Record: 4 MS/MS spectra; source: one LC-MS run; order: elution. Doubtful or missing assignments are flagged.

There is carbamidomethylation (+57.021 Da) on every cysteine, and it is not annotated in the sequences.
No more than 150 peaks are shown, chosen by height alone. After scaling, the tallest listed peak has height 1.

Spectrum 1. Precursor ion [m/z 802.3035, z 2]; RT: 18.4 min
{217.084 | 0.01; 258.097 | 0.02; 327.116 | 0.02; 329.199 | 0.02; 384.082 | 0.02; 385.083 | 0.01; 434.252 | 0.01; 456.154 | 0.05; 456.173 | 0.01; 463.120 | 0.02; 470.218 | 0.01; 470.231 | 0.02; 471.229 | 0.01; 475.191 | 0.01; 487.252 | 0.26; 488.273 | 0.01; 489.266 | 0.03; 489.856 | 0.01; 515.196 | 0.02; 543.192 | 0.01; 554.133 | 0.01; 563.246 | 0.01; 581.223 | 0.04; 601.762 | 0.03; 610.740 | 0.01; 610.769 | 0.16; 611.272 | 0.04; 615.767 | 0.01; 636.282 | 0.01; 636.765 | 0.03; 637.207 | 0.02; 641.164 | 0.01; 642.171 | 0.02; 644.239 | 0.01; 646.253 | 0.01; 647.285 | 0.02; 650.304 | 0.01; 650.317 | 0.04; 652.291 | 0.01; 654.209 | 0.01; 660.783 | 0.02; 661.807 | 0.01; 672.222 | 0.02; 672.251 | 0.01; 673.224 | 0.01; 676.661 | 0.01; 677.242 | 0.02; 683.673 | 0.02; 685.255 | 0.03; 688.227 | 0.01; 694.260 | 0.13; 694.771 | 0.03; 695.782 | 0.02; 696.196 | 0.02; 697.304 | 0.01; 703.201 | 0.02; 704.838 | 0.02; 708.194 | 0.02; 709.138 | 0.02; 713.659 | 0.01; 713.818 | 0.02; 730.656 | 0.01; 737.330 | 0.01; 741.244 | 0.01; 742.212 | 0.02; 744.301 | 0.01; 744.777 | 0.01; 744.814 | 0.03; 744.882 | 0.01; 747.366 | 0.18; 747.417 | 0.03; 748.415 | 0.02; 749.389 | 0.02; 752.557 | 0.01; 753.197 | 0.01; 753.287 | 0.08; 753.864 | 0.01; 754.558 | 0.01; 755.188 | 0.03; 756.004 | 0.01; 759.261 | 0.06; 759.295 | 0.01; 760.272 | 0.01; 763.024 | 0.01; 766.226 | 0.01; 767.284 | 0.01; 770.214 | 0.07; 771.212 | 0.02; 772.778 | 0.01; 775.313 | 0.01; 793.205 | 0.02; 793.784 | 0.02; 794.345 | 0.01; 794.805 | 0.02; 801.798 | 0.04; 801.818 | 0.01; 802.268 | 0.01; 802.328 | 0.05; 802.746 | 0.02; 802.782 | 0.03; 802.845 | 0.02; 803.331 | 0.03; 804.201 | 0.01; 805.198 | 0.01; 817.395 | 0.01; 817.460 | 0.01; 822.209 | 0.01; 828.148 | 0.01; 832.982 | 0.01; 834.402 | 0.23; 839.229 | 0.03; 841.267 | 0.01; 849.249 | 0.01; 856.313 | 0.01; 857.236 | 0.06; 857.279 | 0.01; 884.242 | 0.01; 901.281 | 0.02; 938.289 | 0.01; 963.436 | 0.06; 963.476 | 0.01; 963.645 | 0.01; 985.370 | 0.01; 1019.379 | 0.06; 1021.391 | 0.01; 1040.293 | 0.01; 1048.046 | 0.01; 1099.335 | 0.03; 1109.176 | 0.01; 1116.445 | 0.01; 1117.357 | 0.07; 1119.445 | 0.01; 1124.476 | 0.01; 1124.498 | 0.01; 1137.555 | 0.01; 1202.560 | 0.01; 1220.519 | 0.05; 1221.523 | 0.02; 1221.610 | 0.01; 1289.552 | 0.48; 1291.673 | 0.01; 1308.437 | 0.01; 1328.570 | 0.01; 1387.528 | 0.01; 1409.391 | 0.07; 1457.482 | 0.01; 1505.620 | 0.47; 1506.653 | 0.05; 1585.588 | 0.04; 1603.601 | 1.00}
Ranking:
1) SES[+79.9663]PCESPYPNEK	0.98
Elemental formula: C63H95N16O29PS; Monoisotopic mass: 1602.5909 Da; Backbone bonds with an ion: 8 of 12; Protein's organism: Homo sapiens
Peak labels: {"1603.60": "precursor", "1289.55": "y11-H3PO4", "487.25": "y4", "834.40": "y7", "747.37": "y6", "610.77": "y10^2", "694.26": "y11^2", "1117.36": "b9", "770.21": "b6", "857.24": "b7", "759.26": "b7-H3PO4", "1019.38": "b9-H3PO4", "963.44": "y8", "1220.52": "y10", "611.27": "y10^2 iso1", "650.32": "y5", "685.26": "y11-H2O^2", "601.76": "y10-H2O^2", "839.23": "b7-H2O", "1099.34": "b9-H2O", "771.21": "b6 iso1", "1221.52": "y10 iso1", "384.08": "b3", "463.12": "b4-H2O", "672.22": "b6-H3PO4", "793.78": "precursor-NH3^2", "470.23": "y4-NH3", "742.21": "a6", "641.16": "b5", "554.13": "internal ES[+79.9663]PC", "673.22": "b6-H3PO4 iso1", "217.08": "b2", "385.08": "b3 iso1", "1116.45": "b10-H3PO4", "856.31": "b8-H3PO4", "543.19": "b5-H3PO4", "1457.48": "b12", "1387.53": "y11"}

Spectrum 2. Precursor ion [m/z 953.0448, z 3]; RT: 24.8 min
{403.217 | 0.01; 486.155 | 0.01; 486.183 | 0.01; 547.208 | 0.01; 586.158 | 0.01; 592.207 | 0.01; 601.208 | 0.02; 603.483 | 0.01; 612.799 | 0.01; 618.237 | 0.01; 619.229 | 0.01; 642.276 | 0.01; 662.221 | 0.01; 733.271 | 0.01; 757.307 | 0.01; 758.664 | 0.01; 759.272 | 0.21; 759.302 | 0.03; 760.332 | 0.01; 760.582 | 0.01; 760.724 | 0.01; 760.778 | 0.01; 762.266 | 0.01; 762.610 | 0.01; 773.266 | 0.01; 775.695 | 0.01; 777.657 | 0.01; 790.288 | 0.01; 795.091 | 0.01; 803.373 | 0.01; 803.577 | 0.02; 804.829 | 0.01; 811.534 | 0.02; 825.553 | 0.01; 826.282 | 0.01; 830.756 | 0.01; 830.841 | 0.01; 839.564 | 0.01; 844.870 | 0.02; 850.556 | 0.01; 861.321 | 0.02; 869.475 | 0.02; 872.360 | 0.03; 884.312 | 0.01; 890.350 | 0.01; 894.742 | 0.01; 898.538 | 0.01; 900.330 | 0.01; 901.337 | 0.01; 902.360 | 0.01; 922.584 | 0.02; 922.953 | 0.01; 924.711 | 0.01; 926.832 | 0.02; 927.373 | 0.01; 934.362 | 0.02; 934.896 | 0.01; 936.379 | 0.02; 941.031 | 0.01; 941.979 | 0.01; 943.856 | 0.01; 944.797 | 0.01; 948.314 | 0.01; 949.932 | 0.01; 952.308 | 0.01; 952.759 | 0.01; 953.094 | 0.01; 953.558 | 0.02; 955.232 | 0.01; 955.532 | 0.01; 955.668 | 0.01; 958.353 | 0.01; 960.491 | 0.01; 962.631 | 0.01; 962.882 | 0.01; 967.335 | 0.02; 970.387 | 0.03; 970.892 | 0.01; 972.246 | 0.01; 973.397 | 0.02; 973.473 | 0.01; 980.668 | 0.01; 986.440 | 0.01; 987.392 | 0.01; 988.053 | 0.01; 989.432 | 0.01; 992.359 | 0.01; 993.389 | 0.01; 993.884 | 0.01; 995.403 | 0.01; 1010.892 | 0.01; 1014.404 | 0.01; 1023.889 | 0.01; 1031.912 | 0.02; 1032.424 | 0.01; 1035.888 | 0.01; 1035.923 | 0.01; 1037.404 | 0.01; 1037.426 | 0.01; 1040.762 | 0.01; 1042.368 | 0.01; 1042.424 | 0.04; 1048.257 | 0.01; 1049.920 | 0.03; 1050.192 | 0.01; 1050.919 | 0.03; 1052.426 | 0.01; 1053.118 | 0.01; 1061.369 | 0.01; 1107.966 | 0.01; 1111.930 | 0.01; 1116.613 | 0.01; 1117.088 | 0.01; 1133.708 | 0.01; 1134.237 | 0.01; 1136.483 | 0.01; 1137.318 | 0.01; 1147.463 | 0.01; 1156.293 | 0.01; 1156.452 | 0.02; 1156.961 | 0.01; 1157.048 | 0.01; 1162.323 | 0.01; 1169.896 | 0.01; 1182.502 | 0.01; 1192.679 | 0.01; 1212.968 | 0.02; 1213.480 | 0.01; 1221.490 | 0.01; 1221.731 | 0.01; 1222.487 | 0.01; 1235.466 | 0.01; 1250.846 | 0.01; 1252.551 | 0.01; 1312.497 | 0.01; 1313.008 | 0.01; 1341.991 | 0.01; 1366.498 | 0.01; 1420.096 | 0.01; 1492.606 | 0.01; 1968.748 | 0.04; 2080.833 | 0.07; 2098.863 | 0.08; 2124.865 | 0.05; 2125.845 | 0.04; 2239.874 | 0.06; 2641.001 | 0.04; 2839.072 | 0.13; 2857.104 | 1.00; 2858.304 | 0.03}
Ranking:
1) DTSENADGQSDENKDDYTIPDEY[+79.9663]R	0.99
Elemental formula: C112H166N31O55P; Monoisotopic mass: 2856.0883 Da; Backbone bonds with an ion: 15 of 23; Protein's organism: Homo sapiens
Peak labels: {"2857.10": "precursor", "759.27": "y5", "2098.86": "b19", "2080.83": "b19-H2O", "2239.87": "y18", "2124.87": "y17", "1968.75": "b18-NH3", "2641.00": "y22", "970.39": "y15^2", "872.36": "y6", "1049.92": "b19^2", "861.32": "b16^2", "973.40": "y7", "601.21": "b6-NH3", "1212.97": "y20^2", "934.36": "b17-NH3^2", "790.29": "b8", "1341.99": "b23^2", "993.39": "b18^2", "970.89": "y15^2 iso1", "547.21": "b5", "804.83": "y12^2", "733.27": "b7", "993.88": "b18^2 iso1", "900.33": "b9-H2O", "901.34": "b9-H2O iso1", "618.24": "b6", "1313.01": "y22-NH3^2 iso1", "773.27": "b8-NH3", "1312.50": "y22-NH3^2", "662.22": "y4", "1147.46": "b21-NH3^2", "1111.93": "y18-NH3^2", "1366.50": "y10", "1213.48": "y20^2 iso1", "1136.48": "y8"}

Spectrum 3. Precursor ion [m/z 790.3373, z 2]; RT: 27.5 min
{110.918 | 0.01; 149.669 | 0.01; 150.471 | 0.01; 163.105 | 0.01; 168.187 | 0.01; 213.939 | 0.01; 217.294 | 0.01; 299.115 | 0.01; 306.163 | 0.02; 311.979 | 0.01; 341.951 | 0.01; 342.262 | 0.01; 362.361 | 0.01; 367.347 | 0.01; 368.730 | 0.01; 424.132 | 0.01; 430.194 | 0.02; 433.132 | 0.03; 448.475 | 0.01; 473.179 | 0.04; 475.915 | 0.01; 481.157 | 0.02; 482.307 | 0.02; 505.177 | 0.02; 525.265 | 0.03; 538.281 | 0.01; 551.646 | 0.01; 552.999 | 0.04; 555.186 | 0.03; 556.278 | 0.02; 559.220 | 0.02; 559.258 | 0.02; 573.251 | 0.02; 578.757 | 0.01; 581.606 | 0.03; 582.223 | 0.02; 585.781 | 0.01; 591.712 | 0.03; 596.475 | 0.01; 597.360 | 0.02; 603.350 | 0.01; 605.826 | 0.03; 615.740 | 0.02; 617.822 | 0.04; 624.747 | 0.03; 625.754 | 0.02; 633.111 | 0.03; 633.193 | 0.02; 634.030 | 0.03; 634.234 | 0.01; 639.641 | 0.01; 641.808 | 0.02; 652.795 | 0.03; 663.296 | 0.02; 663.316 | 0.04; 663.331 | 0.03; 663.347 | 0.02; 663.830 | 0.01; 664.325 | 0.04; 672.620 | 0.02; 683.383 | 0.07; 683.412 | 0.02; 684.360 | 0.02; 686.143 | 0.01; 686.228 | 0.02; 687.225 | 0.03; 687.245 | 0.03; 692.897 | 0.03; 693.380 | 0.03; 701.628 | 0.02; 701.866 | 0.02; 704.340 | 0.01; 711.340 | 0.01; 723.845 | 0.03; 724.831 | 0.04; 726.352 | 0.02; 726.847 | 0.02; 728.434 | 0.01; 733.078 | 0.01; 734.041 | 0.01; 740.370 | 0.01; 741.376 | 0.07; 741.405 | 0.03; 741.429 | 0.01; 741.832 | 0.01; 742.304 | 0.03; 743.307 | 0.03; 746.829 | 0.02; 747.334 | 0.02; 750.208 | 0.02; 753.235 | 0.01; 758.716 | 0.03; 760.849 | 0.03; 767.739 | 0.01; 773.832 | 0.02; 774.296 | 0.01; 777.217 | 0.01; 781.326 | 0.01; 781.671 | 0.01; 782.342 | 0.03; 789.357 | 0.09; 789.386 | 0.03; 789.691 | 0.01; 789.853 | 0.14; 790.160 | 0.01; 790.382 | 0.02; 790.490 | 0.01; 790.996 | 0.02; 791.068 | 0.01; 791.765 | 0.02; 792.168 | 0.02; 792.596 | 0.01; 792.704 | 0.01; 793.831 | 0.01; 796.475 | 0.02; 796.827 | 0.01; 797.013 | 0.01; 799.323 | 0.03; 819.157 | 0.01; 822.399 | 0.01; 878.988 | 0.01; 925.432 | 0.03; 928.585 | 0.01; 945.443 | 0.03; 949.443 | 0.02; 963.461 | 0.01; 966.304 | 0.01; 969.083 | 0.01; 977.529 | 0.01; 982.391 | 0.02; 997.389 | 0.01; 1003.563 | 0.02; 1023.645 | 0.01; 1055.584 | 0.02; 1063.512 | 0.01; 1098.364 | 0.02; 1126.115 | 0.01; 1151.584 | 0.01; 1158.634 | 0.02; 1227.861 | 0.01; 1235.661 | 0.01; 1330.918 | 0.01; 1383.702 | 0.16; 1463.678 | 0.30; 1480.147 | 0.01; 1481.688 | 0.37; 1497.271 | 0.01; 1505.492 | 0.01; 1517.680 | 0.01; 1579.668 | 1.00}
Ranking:
1) SS[+79.9663]PQHS[+79.9663]LSNPLPR	0.60
2) S[+79.9663]SPQHS[+79.9663]LSNPLPR	0.25
Positional isomers that this scan does not fully resolve.
Protein's organism: Homo sapiens
Peak labels, taking the likeliest candidate: {"1579.67": "precursor", "683.38": "y6", "663.32": "y11^2", "799.32": "b7-H3PO4", "945.44": "y8-H2O", "746.83": "y12^2", "796.48": "y7", "686.23": "b6-H3PO4", "747.33": "y12^2 iso1", "482.31": "y4", "1098.36": "b9", "781.33": "precursor-H2O^2", "966.30": "b8-H2O", "963.46": "y8"}

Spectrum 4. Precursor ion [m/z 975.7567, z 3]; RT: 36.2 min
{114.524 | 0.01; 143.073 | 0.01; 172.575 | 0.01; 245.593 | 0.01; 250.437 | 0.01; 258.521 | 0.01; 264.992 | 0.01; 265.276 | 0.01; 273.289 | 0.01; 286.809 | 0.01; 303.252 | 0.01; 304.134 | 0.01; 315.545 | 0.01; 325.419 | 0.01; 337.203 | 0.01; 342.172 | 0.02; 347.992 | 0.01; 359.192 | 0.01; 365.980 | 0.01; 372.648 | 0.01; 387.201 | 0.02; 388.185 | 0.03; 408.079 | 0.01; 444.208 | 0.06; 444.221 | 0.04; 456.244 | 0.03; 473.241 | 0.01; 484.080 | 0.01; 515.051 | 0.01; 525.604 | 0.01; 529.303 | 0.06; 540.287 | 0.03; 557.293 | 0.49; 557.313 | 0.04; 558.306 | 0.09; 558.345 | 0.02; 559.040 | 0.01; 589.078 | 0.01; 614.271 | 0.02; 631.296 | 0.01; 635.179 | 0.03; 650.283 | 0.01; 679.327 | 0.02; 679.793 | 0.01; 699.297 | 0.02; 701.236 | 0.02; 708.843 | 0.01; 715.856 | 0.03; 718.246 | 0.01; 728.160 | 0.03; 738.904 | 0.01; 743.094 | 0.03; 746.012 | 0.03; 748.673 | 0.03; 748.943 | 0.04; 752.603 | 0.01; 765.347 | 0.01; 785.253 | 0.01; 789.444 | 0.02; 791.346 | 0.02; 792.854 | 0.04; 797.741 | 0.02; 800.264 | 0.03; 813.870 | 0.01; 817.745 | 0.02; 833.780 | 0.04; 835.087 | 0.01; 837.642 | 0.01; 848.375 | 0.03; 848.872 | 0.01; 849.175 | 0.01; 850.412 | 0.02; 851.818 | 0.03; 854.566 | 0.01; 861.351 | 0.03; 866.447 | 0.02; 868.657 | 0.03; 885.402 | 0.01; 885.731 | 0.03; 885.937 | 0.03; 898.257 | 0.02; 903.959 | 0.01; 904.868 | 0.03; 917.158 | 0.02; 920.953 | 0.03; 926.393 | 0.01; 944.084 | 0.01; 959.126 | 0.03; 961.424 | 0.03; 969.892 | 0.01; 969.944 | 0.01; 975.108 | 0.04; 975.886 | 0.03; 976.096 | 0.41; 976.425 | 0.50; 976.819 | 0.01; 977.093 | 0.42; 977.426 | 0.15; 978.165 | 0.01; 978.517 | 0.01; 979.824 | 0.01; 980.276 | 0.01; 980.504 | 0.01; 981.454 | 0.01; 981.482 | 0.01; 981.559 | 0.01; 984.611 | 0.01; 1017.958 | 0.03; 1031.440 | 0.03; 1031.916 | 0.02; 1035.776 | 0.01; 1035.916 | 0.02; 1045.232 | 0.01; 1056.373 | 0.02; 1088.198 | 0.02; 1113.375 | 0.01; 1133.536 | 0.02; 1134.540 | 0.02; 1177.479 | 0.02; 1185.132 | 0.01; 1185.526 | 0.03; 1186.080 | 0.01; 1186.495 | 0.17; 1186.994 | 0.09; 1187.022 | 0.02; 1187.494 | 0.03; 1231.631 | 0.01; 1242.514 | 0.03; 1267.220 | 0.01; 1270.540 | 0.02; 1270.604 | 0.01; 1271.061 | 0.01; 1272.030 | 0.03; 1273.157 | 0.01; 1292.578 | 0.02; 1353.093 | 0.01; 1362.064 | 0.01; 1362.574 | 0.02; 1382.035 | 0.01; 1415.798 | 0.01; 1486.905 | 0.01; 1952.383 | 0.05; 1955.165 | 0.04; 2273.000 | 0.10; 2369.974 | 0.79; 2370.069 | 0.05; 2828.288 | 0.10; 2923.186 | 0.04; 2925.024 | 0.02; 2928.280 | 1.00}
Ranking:
1) NVDLNS[+79.9663]ITKQTLY[+79.9663]TMEDSRDEHR	0.10
2) NVDLNS[+79.9663]ITKQTLYTMEDS[+79.9663]RDEHR	0.05
3) NVDLNSITKQTLY[+79.9663]TMEDS[+79.9663]RDEHR	0.05
4) NVDLNSITKQTLYT[+79.9663]MEDS[+79.9663]RDEHR	0.05
Positional isomers that this scan does not fully resolve.
Peak labels, taking the likeliest candidate: {"2369.97": "b19", "1242.51": "y19^2", "1185.53": "b19^2"}

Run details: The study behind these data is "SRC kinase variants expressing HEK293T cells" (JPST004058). The biological source of the sample is Homo sapiens. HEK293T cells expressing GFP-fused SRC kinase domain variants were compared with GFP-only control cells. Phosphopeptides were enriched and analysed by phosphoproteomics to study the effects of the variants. Sample details: strain: HEK293T; material: cell lysate; extract: TiO2 phosphopeptide enrichment. Protease used: trypsin.